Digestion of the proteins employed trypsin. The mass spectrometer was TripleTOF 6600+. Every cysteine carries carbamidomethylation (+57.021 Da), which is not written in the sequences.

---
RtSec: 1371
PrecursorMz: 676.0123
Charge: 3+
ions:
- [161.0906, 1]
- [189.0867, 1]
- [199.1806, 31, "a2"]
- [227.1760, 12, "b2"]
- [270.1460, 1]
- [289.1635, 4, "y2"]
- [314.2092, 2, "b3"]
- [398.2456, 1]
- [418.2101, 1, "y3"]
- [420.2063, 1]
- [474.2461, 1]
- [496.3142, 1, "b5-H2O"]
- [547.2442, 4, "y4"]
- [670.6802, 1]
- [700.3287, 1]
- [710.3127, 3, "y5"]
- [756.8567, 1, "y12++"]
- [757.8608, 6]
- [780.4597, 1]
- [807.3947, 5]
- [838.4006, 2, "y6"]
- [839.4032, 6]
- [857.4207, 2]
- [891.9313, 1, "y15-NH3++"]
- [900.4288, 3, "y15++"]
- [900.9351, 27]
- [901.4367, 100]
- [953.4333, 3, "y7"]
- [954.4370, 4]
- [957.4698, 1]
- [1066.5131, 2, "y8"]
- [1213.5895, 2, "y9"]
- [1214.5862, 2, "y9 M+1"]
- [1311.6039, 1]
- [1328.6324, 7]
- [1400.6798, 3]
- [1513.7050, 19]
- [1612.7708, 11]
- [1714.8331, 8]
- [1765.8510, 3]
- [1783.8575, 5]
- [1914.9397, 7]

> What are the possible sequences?
LISTVNANFIDKYEENR
Posterior probability: 99%

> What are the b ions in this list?
b2 and b3.

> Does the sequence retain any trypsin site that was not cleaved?
After K12; 1 in total.

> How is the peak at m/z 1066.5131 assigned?
What appears at m/z 1066.5131 is y8, namely the last 8 residues (IDKYEENR), charge 1+.